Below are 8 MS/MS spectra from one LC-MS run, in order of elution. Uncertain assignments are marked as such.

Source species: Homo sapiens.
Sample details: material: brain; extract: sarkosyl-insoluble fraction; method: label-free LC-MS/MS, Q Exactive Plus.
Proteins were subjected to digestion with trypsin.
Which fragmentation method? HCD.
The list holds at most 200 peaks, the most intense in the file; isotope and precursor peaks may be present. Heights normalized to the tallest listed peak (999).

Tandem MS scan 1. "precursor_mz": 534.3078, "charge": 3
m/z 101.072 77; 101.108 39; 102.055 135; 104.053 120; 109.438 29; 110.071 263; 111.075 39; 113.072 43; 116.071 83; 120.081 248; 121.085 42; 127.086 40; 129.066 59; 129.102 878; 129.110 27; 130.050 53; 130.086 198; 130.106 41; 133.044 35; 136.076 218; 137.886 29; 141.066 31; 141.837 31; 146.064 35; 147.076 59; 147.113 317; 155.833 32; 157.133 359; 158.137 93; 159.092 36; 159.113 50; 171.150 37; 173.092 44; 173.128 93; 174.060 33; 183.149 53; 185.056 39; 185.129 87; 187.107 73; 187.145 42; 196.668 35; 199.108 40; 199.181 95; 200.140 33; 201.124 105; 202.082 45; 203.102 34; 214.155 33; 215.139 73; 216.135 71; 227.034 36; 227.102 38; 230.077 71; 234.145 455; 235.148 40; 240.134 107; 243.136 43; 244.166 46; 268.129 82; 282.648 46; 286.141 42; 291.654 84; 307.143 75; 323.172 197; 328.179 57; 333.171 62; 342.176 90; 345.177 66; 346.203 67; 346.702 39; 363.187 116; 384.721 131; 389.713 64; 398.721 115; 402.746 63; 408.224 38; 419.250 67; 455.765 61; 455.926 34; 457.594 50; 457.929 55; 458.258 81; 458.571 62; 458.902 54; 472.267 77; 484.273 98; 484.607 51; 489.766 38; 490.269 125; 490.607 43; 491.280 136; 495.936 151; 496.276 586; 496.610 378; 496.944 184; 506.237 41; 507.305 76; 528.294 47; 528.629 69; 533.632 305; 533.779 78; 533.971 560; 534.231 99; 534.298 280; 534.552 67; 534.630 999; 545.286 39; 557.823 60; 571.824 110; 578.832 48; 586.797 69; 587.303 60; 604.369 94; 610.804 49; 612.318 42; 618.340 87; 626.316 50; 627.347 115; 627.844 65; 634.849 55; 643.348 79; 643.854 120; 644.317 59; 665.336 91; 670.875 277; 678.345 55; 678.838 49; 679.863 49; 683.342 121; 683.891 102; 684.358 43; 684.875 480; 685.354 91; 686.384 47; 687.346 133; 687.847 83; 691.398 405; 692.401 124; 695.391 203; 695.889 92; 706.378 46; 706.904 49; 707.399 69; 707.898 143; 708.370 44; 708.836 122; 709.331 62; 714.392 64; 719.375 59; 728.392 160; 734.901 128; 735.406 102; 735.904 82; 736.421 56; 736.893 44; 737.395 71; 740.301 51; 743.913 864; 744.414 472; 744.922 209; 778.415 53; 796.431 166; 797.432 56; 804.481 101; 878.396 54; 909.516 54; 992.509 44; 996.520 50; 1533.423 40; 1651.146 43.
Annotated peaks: y1 +K (147.113); y2 +S (234.145); y3 +E (363.187); y4 +K (491.280); y5 +L (604.369); y6 +S (691.398); y6++ (346.203); y7 +I (804.481); y7++ (402.746); y14++ (743.913); y14+++ (496.276); b7 (695.391); b8 +T (796.431); b8++ (398.721); b9 +I (909.516); b13++ (683.891); y1-H2O (129.102); y1-NH3 (130.086); y2-H2O (216.135); y3-H2O (345.177); y3-H2O++ (173.092); y13-H2O++ (686.384); b8-H2O (778.415); b8-H2O++ (389.713); b10-NH3++ (490.269); a2 (183.149); prec-NH3+++ (528.294); prec+++ (533.971); int(PST-H2O) (268.129); int(PST) (286.141); int(SLKE) (458.258); immonium K (101.108); immonium E (102.055); y2 iso1 (235.148); y6++ iso1 (346.702); y14+++ iso1 (496.610); y14+++ iso2 (496.944); prec-NH3+++ iso1 (528.629); y6 iso1 (692.401); y14++ iso1 (744.414); y14++ iso2 (744.922); b8 iso1 (797.432)
Putative IDs:
  LPGRSPSTISLKESK as its M+1 isotope (prob. 0.99)
Monoisotopic mass: 1598.8992 Da; Organism: Homo sapiens

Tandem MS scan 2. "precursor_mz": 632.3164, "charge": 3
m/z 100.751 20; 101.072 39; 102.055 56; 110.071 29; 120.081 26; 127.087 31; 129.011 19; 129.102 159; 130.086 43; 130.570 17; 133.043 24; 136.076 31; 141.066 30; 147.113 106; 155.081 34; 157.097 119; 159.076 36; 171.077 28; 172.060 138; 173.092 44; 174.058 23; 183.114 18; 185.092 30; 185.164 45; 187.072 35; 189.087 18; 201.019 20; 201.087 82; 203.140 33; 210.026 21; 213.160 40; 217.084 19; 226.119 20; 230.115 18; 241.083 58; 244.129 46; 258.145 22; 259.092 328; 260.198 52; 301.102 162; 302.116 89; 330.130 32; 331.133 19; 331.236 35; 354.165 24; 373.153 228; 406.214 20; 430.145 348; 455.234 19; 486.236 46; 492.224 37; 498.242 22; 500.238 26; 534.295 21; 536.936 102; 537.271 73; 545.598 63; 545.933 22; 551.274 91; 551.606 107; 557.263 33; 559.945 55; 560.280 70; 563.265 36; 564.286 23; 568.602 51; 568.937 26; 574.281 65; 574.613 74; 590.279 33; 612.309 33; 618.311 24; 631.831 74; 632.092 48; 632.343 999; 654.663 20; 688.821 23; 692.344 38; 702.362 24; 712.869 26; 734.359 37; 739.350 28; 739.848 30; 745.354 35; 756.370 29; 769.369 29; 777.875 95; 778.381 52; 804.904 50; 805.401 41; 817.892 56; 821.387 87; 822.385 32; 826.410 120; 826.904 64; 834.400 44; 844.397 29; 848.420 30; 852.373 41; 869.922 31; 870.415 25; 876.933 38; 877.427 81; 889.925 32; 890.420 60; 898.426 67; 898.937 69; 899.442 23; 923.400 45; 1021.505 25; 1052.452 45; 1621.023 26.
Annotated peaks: y1 +K (147.113); y8++ (498.242); y10++ +ID (612.309); y12++ +SR[Deamidated] (734.359); y13++ +S (777.875); y14++ +P (826.410); y14+++ (551.274); y15++ +S (869.922); y16++ +G (898.426); b2 +VG (157.097); b3 +S (244.129); y1-NH3 (130.086); y2-H2O (258.145); y4-H2O++ (230.115); y7-H2O (821.387); y13-NH3++ (769.369); y14-NH3++ (817.892); y16-NH3++ (889.925); b3-H2O (226.119); a2 (129.102); immonium E (102.055); immonium F (120.081); y14+++ iso1 (551.606); y13++ iso1 (778.381); y7-H2O iso1 (822.385); y16-NH3++ iso1 (890.420)
Putative IDs:
  VGSPSSR[Deamidated]IDRTNFSNEK (prob. 0.50)
  VGSPSSRIDRTN[Deamidated]FSNEK (prob. 0.25)
  VGSPSSRIDRTNFSN[Deamidated]EK (prob. 0.10)
Same sequence; the site is what is uncertain.
Organism: Homo sapiens

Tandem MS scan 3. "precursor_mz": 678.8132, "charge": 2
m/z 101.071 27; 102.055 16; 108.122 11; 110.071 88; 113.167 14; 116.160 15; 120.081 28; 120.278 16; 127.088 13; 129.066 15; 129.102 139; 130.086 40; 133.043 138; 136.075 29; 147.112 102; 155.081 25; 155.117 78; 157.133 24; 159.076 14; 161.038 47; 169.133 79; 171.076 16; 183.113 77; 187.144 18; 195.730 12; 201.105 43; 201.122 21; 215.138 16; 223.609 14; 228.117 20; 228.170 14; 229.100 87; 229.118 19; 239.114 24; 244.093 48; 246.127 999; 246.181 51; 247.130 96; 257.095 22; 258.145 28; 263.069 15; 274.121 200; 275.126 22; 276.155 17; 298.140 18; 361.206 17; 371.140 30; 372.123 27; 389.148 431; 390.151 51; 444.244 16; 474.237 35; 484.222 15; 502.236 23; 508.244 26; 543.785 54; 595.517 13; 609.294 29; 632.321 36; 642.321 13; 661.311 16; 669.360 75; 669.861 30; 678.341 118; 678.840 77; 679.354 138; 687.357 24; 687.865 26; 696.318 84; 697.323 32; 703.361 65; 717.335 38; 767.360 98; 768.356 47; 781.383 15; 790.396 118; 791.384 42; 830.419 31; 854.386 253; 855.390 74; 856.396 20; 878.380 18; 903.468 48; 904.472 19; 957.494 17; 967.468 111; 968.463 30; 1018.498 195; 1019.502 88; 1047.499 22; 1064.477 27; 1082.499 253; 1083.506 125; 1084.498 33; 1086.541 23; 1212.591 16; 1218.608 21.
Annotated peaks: y1 +K (147.112); y2 +V (246.181); y3 +D (361.206); y4 +M[Oxidation] (508.244); y5 +T (609.294); y6 +S (696.318); y7 +A (767.360); y8 +S (854.386); y9 +L (967.468); y10 +D (1082.499); b2 +C[Carbamidomethyl]I (274.121); b3 +D (389.148); b4 +L (502.236); y1-H2O (129.102); y1-NH3 (130.086); y2-H2O (228.170); y4-CH4SO (444.244); y6-CH4SO (632.321); y7-CH4SO (703.361); y8-CH4SO (790.396); y10-CH4SO (1018.498); y10-H2O (1064.477); b3-H2O (371.140); b4-H2O (484.222); a1 (133.043); a2 (246.127); a4 (474.237); int(SA) (159.076); int(LS-H2O) (183.113); int(LS) (201.122); int(ID) (229.118); int(M[Oxidation]D) (263.069); a2 iso1 (247.130); b2 iso1 (275.126); b3 iso1 (390.151); y6 iso1 (697.323); y8 iso1 (855.390); y8 iso2 (856.396); y10-CH4SO iso1 (1019.502); y10 iso1 (1083.506)
Putative IDs:
  C[Carbamidomethyl]IDLSASTM[Oxidation]DVK as its M+1 isotope (prob. 0.99)
Monoisotopic mass: 1354.6109 Da; Organism: Homo sapiens

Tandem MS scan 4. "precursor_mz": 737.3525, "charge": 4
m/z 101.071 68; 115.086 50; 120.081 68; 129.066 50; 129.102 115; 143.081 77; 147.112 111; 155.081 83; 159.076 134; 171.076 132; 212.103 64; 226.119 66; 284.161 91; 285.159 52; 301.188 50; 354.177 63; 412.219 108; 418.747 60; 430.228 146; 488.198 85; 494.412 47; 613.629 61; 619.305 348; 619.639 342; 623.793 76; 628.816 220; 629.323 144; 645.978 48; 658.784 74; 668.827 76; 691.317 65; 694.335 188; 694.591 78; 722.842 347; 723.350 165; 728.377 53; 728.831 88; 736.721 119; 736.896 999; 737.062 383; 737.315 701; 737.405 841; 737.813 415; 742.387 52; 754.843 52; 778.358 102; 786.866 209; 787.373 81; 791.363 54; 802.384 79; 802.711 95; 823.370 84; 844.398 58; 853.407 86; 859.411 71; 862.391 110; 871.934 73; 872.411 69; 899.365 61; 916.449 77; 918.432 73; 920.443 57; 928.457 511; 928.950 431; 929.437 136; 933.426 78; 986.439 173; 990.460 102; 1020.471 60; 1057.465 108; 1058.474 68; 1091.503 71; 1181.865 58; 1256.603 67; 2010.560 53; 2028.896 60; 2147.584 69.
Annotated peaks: y1 +K (147.112); y4 +P[Oxidation]GP[Oxidation] (430.228); y13 (1256.603); y13++ (628.816); y14++ +M (694.335); y15++ +G (722.842); y16++ +Q (786.866); y18++ +GL (871.934); y19++ +P[Oxidation] (928.457); y19+++ (619.305); y30+++ (916.449); b2 +GA (129.066); b5 +AGP (354.177); b10 (791.363); b11 +A (862.391); b12 +A (933.426); b13 +G (990.460); b14 +T (1091.503); y1-H2O (129.102); y4-H2O (412.219); y16-NH3++ (778.358); b11-H2O (844.398); a2 (101.071); int(AA-CO) (115.086); int(AA) (143.081); int(GP) (155.081); int(GT) (159.076); int(P[Oxidation]G) (171.076); int(AGP) (226.119); int(P[Oxidation]GL) (284.161); y19+++ iso1 (619.639); y13++ iso1 (629.323); y15++ iso1 (723.350); y16++ iso1 (787.373)
Putative IDs:
  GAAGPP[Oxidation]GPP[Oxidation]GAAGTP[Oxidation]GLQGMP[Oxidation]GERGGLGSP[Oxidation]GP[Oxidation]K (prob. 0.35)

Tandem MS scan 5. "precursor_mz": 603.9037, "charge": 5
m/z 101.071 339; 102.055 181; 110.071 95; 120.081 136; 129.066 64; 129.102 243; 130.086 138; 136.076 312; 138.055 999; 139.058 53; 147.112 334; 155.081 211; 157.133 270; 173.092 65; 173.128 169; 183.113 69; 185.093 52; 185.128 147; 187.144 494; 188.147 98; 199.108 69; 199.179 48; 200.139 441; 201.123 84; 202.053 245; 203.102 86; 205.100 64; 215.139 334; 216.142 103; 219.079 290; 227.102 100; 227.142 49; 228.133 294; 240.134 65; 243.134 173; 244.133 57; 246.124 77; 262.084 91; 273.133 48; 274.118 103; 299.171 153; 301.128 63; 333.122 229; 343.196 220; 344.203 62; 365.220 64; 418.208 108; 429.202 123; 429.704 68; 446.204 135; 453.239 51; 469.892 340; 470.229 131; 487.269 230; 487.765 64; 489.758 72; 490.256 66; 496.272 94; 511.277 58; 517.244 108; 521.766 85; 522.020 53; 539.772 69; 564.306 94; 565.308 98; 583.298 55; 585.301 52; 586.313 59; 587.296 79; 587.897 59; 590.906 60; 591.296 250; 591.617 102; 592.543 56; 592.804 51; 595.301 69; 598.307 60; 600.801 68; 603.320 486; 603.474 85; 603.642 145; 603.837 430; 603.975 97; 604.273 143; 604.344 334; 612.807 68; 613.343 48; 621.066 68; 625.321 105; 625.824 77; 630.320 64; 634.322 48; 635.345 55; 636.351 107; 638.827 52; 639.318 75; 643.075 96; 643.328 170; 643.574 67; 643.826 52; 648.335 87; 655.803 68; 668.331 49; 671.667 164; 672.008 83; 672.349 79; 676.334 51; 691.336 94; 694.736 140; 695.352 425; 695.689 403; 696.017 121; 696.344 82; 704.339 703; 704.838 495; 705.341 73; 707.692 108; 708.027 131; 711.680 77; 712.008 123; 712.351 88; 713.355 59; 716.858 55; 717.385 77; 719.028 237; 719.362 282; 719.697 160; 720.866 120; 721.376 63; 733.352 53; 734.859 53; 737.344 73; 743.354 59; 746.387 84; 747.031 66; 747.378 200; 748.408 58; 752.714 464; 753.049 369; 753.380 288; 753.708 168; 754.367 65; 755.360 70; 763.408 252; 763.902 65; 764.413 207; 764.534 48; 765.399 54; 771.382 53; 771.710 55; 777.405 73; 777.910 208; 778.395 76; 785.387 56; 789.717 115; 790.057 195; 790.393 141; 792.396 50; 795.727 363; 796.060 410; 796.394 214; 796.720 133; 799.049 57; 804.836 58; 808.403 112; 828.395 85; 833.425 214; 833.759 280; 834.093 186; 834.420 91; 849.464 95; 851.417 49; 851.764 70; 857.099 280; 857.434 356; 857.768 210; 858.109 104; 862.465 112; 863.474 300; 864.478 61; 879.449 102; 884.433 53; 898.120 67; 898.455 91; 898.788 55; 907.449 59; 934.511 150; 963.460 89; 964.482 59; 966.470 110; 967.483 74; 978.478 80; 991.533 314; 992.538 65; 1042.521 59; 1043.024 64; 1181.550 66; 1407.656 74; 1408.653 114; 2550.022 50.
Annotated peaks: y1 +K (147.112); y8 (879.449); y9 +S (966.470); y11++ +SQ (591.296); y12++ +E (655.803); y13 +P (1407.656); y13++ (704.339); y13+++ (469.892); y16++ +RHL (907.449); y18+++ +AQ (671.667); y19++ +A (1042.521); y19+++ (695.352); y20+++ +A (719.028); y21+++ +T (752.714); y22+++ +E (795.727); y23+++ +L (833.425); y24+++ +A (857.099); b2 +AM[Oxidation] (219.079); b3 +N (333.122); b4 +L (446.204); b5 +A (517.244); b6 +L (630.320); y1-H2O (129.102); y1-NH3 (130.086); y2-H2O (244.133); b2-CH4SO (155.081); a4 (418.208); prec-CH4SO^5 (590.906); int(NLA) (299.171); immonium Q (101.071); immonium E (102.055); immonium H (110.071); y13+++ iso1 (470.229); y19+++ iso1 (695.689); y19+++ iso2 (696.017); y13++ iso1 (704.838); y13++ iso2 (705.341); y20+++ iso1 (719.362); y20+++ iso2 (719.697); y21+++ iso1 (753.049); y21+++ iso2 (753.380); y21+++ iso3 (753.708); y22+++ iso1 (796.060); y22+++ iso2 (796.394); y23+++ iso1 (833.759); y23+++ iso2 (834.093); y24+++ iso1 (857.434); y24+++ iso2 (857.768); y24+++ iso3 (858.109); y19++ iso1 (1043.024); y13 iso1 (1408.653)
Putative IDs:
  AM[Oxidation]NLALETAAAQRHLPESQSSSVRTSDK as its M+1 isotope (prob. 0.98)
Monoisotopic mass: 3013.4887 Da; Organism: Homo sapiens

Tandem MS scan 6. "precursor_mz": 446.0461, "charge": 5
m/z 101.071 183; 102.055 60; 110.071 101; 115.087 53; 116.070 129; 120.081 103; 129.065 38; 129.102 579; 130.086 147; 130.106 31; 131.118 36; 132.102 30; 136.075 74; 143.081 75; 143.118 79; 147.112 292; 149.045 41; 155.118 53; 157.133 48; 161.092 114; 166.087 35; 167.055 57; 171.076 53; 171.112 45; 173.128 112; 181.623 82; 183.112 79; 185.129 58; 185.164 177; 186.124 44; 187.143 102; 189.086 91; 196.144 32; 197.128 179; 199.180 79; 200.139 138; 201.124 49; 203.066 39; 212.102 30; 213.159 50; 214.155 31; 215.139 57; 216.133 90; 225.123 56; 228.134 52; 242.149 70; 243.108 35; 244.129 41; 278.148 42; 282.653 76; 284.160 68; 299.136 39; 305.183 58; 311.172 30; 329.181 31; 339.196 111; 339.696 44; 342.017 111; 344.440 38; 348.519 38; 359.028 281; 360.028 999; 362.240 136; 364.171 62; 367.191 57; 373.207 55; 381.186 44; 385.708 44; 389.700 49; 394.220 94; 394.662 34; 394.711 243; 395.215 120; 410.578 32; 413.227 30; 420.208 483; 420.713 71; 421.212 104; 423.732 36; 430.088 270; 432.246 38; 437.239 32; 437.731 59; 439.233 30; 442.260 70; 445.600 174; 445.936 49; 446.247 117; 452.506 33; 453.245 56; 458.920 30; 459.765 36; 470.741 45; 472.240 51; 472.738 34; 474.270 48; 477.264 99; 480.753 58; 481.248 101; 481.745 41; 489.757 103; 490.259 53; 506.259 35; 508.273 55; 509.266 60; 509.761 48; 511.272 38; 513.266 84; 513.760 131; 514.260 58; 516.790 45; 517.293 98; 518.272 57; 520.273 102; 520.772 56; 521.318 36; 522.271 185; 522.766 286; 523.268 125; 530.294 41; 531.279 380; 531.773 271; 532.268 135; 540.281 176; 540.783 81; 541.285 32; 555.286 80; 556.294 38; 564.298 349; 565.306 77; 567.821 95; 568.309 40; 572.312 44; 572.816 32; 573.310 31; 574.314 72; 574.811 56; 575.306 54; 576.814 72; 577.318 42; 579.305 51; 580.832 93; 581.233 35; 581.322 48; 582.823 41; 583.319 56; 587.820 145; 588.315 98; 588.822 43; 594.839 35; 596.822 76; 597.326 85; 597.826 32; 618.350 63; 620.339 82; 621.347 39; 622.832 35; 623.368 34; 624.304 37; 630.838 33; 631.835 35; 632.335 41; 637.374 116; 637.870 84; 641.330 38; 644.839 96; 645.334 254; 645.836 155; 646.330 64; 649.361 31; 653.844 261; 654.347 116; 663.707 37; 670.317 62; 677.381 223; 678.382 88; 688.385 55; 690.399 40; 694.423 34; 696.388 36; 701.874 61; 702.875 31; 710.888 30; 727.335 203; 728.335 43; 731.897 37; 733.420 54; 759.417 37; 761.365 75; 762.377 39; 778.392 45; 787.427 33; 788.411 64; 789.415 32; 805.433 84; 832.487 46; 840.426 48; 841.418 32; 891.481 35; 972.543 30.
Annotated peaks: y1 +K (147.112); y3 +SK (362.240); y3++ (181.623); y4 +D (477.264); y5 +S (564.298); y5++ (282.653); y6 +L (677.381); y6++ (339.196); y7 +Q (805.433); y8++ +I (459.765); y9++ +N (516.790); b2 +QN (243.108); b5 +LER (641.330); b6 +H (778.392); b6++ (389.700); b7 +I (891.481); b8++ +S (489.757); b9++ +T (540.281); b10++ +L (596.822); b11++ +N (653.844); b15+++ (583.319); y1-H2O (129.102); y1-NH3 (130.086); y7-H2O (787.427); y7-NH3 (788.411); y7-H2O++ (394.220); y7-NH3++ (394.711); y9-NH3++ (508.273); b5-NH3 (624.304); b6-NH3 (761.365); b6-NH3++ (381.186); b7-H2O++ (437.239); b7-NH3++ (437.731); b8-H2O++ (480.753); b8-NH3++ (481.248); b9-H2O++ (531.279); b9-NH3++ (531.773); b10-H2O++ (587.820); b10-NH3++ (588.315); b11-H2O++ (644.839); b11-NH3++ (645.334); b12-NH3++ (701.874); a1 (101.071); int(TLN-H2O) (311.172); int(TLN) (329.181); immonium E (102.055); immonium H (110.071); y1-H2O iso1 (130.106); y6++ iso1 (339.696); y7-NH3++ iso1 (395.215); b8-NH3++ iso1 (481.745); b8++ iso1 (490.259); y9++ iso1 (517.293); b9++ iso1 (540.783); b9++ iso2 (541.285); y5 iso1 (565.306); b10++ iso1 (597.326); b10++ iso2 (597.826); b11-NH3++ iso1 (645.836); b11++ iso1 (654.347); y6 iso1 (678.382); y7-NH3 iso1 (789.415)
Putative IDs:
  QNLERHISTLNIQLSDSKK as its M+2 isotope (prob. 0.95)
Monoisotopic mass: 2223.1971 Da; Organism: Homo sapiens

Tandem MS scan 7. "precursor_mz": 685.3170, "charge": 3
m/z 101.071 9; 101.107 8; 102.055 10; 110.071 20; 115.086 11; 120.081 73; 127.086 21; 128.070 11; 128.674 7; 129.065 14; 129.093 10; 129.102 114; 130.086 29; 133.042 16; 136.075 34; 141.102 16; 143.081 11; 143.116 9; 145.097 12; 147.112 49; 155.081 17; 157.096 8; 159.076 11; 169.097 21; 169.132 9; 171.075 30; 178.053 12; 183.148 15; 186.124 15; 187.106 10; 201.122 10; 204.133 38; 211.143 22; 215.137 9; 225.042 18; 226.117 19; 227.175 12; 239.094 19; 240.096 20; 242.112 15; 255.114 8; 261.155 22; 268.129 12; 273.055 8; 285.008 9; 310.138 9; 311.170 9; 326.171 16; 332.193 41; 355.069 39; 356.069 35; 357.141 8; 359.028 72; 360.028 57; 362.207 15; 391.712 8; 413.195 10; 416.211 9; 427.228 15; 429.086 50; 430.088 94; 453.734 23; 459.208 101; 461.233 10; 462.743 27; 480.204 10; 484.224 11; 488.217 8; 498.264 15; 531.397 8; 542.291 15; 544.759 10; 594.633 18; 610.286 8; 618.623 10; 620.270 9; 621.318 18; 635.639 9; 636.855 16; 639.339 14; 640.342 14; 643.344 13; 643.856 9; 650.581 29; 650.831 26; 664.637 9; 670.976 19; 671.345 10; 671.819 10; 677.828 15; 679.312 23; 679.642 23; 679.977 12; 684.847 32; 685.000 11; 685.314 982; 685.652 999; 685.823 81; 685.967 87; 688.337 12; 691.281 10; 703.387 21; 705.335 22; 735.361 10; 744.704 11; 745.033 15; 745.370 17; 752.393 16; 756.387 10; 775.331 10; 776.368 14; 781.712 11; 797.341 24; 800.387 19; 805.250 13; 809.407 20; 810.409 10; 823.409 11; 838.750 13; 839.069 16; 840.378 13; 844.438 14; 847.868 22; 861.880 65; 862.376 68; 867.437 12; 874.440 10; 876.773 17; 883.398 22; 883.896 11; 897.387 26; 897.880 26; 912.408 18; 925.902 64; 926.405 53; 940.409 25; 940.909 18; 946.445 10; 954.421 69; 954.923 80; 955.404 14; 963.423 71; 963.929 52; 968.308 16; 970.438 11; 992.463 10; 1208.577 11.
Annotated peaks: y1 +K (147.112); y2 +G (204.133); y3 +G (261.155); y4 +A (332.193); y5 +E (461.233); y13++ (703.387); y16+++ +TC[Carbamidomethyl]D (594.633); b2 +C[Pyro-carbamidomethyl]E (273.055); b6 (805.250); b7 +Y (968.308); b11++ (691.281); b14++ +VLE (861.880); b15++ +A (897.387); b16++ +G (925.902); b17++ +G (954.421); y1-H2O (129.102); y1-NH3 (130.086); y2-H2O (186.124); y2-NH3 (187.106); y14-NH3++ (752.393); prec-H2O+++ (679.312); prec+++ (685.314); immonium K (101.107); immonium E (102.055); immonium C(cam) (133.042); immonium Y (136.075); prec-H2O+++ iso1 (679.642); prec-H2O+++ iso2 (679.977); prec+++ iso1 (685.652); b14++ iso1 (862.376); b16++ iso1 (926.405); b17++ iso1 (954.923)
Putative IDs:
  C[Pyro-carbamidomethyl]ETC[Carbamidomethyl]DRYISGRVLEAGGK (prob. 0.35)

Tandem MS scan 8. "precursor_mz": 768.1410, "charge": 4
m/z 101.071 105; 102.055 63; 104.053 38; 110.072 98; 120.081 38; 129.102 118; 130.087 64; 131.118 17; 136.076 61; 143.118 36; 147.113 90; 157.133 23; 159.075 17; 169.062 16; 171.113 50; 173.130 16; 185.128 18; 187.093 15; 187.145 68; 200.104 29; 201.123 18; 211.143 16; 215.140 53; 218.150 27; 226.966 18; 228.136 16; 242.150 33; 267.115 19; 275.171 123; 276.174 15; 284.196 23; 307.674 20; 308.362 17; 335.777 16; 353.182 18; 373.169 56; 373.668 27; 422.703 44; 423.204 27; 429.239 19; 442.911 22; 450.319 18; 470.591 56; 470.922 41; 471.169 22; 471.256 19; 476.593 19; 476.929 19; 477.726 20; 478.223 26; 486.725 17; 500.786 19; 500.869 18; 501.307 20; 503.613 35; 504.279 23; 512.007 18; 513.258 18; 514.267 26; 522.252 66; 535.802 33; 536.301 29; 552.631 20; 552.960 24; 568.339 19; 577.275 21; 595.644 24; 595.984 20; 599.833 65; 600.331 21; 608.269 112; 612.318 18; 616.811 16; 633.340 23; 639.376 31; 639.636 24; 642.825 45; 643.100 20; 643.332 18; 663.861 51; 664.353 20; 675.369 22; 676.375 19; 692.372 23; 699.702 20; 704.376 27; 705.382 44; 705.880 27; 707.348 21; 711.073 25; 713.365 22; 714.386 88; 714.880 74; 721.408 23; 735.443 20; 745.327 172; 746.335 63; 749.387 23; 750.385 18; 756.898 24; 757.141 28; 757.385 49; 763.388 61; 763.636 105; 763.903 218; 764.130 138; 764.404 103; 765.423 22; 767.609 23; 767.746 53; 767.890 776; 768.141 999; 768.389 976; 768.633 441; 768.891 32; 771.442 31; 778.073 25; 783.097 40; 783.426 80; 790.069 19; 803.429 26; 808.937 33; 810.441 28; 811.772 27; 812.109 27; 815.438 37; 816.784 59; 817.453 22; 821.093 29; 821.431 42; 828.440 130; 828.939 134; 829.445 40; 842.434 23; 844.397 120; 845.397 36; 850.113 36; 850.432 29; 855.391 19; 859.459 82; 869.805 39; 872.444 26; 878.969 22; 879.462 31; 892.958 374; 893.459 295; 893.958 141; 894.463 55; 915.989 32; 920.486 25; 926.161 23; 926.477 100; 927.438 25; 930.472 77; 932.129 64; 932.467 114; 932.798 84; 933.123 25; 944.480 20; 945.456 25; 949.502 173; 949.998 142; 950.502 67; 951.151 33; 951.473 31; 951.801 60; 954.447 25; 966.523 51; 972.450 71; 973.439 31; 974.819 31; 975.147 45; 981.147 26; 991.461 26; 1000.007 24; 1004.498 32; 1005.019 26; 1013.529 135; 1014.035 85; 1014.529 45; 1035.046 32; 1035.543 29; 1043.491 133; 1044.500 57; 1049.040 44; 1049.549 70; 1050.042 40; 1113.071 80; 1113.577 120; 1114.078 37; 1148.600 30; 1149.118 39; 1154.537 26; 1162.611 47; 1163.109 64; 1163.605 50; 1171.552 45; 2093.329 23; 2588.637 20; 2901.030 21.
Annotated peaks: y1 +K (147.113); y2 +A (218.150); y3 +G (275.171); y6 +SMD (608.269); y7 +H (745.327); y7++ (373.169); y8 +V (844.397); y8++ (422.703); y9 +Q (972.450); y9++ (486.725); y10 +A (1043.491); y10++ (522.252); y11 +Q (1171.552); y12++ +L (642.825); y13++ +E (707.348); b5++ (307.674); b9++ (535.802); b10++ +Q (599.833); b11++ +Q (663.861); b11+++ (442.911); b12++ +T (714.386); b12+++ (476.593); b14++ +VE (828.440); b14+++ (552.631); b15++ +E (892.958); b15+++ (595.644); b16++ +L (949.502); b16+++ (633.340); b17++ +Q (1013.529); b18++ +A (1049.040); b18+++ (699.702); b19++ +Q (1113.071); b20++ +V (1162.611); b21+++ +H (821.093); b22+++ +S (850.113); b24+++ +MD (932.129); b25+++ +G (951.151); b26+++ +A (974.819); y1-H2O (129.102); y1-NH3 (130.087); y2-NH3 (201.123); y4-NH3++ (187.093); y9-H2O (954.447); y9-H2O++ (477.726); y9-NH3++ (478.223); y11-NH3 (1154.537); y11-H2O++ (577.275); y17-NH3++ (927.438); y18-NH3++ (991.461); b12-H2O++ (705.382); b17-NH3++ (1005.019); prec-H2O++++ (763.388); prec-NH3++++ (763.636); prec++++ (767.890); int(TL-CO) (187.145); int(QA) (200.104); int(TL) (215.140); int(QV) (228.136); int(LQ) (242.150); int(TLQQ) (471.256); immonium Q (101.071); immonium E (102.055); immonium M (104.053); immonium H (110.072); y3 iso1 (276.174); y7++ iso1 (373.668); y8++ iso1 (423.204); b12+++ iso1 (476.929); b9++ iso1 (536.301); b14+++ iso1 (552.960); b15+++ iso1 (595.984); b10++ iso1 (600.331); y12++ iso1 (643.332); b12-H2O++ iso1 (705.880); y7 iso1 (746.335); prec++++ iso1 (768.141); prec++++ iso2 (768.389); prec++++ iso3 (768.633); b21+++ iso1 (821.431); b14++ iso1 (828.939); b14++ iso2 (829.445); y8 iso1 (845.397); b15++ iso1 (893.459); b15++ iso2 (893.958); b15++ iso3 (894.463); b24+++ iso1 (932.467); b24+++ iso2 (932.798); b16++ iso1 (949.998); b16++ iso2 (950.502); b26+++ iso1 (975.147); b17++ iso1 (1014.035); b17++ iso2 (1014.529); y10 iso1 (1044.500); b18++ iso1 (1049.549); b18++ iso2 (1050.042); b19++ iso1 (1113.577); b19++ iso2 (1114.078); b20++ iso1 (1163.109); b20++ iso2 (1163.605)
Putative IDs:
  ARTRELETLQQTVEELQAQVHSMDGAK as its M+1 isotope (prob. 0.99)
Monoisotopic mass: 3067.5357 Da; Organism: Homo sapiens